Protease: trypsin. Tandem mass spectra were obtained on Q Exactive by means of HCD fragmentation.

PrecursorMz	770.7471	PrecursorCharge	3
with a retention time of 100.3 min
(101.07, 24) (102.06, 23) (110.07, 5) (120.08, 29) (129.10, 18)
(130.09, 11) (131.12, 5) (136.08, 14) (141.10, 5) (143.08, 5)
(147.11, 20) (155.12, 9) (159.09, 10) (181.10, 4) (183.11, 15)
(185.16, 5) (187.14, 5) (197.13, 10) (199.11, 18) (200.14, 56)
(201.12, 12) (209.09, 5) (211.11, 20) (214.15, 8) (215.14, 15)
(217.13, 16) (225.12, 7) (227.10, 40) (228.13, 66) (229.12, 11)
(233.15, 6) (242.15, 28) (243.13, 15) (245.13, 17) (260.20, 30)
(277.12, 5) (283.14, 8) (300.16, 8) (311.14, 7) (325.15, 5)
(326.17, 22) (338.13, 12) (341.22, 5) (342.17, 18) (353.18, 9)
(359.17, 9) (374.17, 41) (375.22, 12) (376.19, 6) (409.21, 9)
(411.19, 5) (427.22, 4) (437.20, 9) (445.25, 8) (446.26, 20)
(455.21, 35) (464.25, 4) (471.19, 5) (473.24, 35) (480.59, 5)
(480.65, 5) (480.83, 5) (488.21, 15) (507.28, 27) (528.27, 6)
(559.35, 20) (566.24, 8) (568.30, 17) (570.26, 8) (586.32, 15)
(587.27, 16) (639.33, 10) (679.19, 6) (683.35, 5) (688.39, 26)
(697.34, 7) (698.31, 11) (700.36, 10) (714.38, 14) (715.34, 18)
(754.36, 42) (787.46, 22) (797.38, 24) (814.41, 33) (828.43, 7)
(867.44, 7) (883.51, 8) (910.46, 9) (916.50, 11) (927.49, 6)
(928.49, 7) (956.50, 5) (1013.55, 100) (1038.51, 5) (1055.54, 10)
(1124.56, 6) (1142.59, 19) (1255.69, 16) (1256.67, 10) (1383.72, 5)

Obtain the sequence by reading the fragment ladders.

The 3+ precursor at m/z 770.7471 corresponds to a neutral mass of 2309.219 Da.

The y ladder begins at 19.018 (water plus a proton) and is read from the C-terminus:
y1 147.11: +128.09 = K
y2 260.20: +113.09 = L/I
y3 375.22: +115.02 = D
y4 446.26: +71.04 = A
y5 559.35: +113.09 = L/I
y6 688.39: +129.04 = E
y7 787.46: +99.07 = V
y8 916.50: +129.04 = E
y9 1013.55: +97.05 = P
y10 1142.59: +129.04 = E
y11 1255.69: +113.10 = L/I
Remaining mass between the last y ion and MH+: 1054.54 = an open gap

In the b series, reading runs from the N-terminus and begins at a proton (1.007):
b2 228.13: +227.12 = perhaps A + R, or L/I + N, or Q + V (order unknown)
b3 342.17: +114.04 = N
b 715.34: +373.17 = an open gap
b 814.41: +99.07 = V
b 927.49: +113.08 = L/I
b 1055.54: +128.05 = Q

That gives [gap 227.12]N[gap 373.17]VLQLEPEVELADLK; these steps do not settle the rest. L = Leu or Ile.

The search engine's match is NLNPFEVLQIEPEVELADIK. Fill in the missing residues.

227.12 Da is NL, whose residues add up to 227.127.
373.17 Da is PFE, whose residues add up to 373.164.
Peptide mass: 2309.215 Da (calculated).

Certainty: 99%
Fragment ions: 147.11 -> y1, 260.20 -> y2, 375.22 -> y3, 446.26 -> y4, 559.35 -> y5, 688.39 -> y6, 787.46 -> y7, 916.50 -> y8, 1013.55 -> y9, 507.28 -> y9++, 1142.59 -> y10, 1255.69 -> y11, 1383.72 -> y12, 228.13 -> b2, 342.17 -> b3, 715.34 -> b6, 814.41 -> b7, 927.49 -> b8, 1055.54 -> b9, 129.10 -> y1-H2O, 130.09 -> y1-NH3, 211.11 -> b2-NH3, 325.15 -> b3-NH3, 697.34 -> b6-H2O, 698.31 -> b6-NH3, 797.38 -> b7-NH3, 910.46 -> b8-NH3, 1038.51 -> b9-NH3, 200.14 -> a2, 199.11 -> int. EP-CO, 201.12 -> int. EV-CO, 209.09 -> int. EP-H2O, 214.15 -> int. LQ-CO, 215.14 -> int. IE-CO, 217.13 -> int. PF-CO, 225.12 -> int. IE-H2O, 227.10 -> int. EP, 229.12 -> int. EV, 242.15 -> int. LQ, 243.13 -> int. IE, 245.13 -> int. PF, 277.12 -> int. FE, 300.16 -> int. LAD, 326.17 -> int. PEV, 341.22 -> int. VLQ, 359.17 -> int. NPF, 374.17 -> int. PFE, 376.19 -> int. FEV, 455.21 -> int. EPEV, 473.24 -> int. PFEV, 488.21 -> int. NPFE, 568.30 -> int. PEVEL, 586.32 -> int. PFEVL, 639.33 -> int. PEVELA, 714.38 -> int. PFEVLQ, 101.07 -> imm(Q), 102.06 -> imm(E), 120.08 -> imm(F), 928.49 -> b8 13C